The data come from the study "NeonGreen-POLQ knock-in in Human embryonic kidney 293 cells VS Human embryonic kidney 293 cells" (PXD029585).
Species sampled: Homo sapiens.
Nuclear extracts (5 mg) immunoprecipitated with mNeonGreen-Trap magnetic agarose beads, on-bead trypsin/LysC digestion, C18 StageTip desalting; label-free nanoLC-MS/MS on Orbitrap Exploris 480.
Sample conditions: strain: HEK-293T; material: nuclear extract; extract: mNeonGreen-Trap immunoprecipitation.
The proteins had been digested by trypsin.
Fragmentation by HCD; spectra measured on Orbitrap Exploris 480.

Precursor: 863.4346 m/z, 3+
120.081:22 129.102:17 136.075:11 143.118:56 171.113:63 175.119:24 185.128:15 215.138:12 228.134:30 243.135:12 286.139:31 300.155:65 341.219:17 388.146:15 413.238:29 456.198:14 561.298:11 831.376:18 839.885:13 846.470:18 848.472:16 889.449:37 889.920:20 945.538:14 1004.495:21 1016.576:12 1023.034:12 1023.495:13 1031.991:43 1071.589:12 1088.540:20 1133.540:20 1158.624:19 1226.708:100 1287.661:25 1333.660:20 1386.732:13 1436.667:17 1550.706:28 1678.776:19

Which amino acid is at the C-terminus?
Arginine, i.e. R.

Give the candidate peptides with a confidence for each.
1. AVELLGDIVQNCSLEDSQIEKER [0.99]

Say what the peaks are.
a2 at 143.118; b2 at 171.113; y1 at 175.119; internal-EL-CO at 215.138; internal-VQ at 228.134; internal-EL at 243.135; internal-LGD at 286.139; b3 at 300.155; internal-IVQ at 341.219; b4 at 413.238; y4 at 561.298; y14-NH3 2+ at 831.376; y14 2+ at 839.885; y8 at 1004.495; y18 2+ at 1031.991; y19 2+ at 1088.540; y9 at 1133.540; y11 at 1333.660; y12 at 1436.667; y13 at 1550.706; y14 at 1678.776
Likely also present: SGNELPLAVASTADLIR (2+), giving b4 at 388.146; y8 at 846.470; y9 at 945.538; y10 at 1016.576; y12 at 1226.708